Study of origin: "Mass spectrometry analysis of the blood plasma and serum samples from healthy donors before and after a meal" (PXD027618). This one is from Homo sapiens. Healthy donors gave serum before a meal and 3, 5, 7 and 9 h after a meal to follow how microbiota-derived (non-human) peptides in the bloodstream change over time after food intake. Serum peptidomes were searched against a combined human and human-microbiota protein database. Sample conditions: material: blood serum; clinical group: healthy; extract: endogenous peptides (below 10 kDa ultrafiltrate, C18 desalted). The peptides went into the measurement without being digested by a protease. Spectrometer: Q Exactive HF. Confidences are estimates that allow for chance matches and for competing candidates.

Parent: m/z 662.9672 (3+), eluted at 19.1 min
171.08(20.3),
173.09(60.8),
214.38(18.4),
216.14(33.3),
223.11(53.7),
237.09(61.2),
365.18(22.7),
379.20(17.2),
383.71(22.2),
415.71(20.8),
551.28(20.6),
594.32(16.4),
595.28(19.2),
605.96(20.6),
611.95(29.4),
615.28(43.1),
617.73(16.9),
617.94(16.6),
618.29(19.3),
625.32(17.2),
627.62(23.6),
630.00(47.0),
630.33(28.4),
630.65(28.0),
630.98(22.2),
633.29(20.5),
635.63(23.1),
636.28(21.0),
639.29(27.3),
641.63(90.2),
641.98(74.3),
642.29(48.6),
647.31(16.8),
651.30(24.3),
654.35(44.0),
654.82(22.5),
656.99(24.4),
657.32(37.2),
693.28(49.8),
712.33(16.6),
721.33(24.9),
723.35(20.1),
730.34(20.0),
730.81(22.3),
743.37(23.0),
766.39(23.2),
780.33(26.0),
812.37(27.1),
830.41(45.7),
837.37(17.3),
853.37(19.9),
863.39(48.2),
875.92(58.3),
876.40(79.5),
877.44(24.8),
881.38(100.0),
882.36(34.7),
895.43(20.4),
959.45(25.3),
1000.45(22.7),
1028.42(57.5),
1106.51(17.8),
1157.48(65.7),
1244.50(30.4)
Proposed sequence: SYNRGDSTFESKSYKM[Oxidation]A
Estimated probability: 0.99
Could also be: nothing close
Chemical formula: C84H127N23O31S
Calculated monoisotopic mass: 1985.8789 Da
Mass error: +0.4 ppm
Bond coverage: 10 of 16
Neutral mass: 1985.880 Da
Matched peaks: 173.09 y2-CH4SO | 223.11 a2 | 237.09 y2 | 365.18 y3 | 379.20 int KSY | 383.71 y7-CH4SO^2 | 415.71 y7^2 | 551.28 y5-CH4SO | 595.28 y10-H2O^2 | 615.28 y5 | 639.29 y11-NH3^2 | 693.28 b6 | 721.33 b13-H2O^2 | 730.34 b13^2 | 743.37 y6 | 780.33 b7 | 830.41 y7 | 853.37 a8 | 881.38 b8 | 959.45 y8 | 1000.45 a9 | 1028.42 b9 | 1106.51 y9 | 1157.48 b10 | 1244.50 b11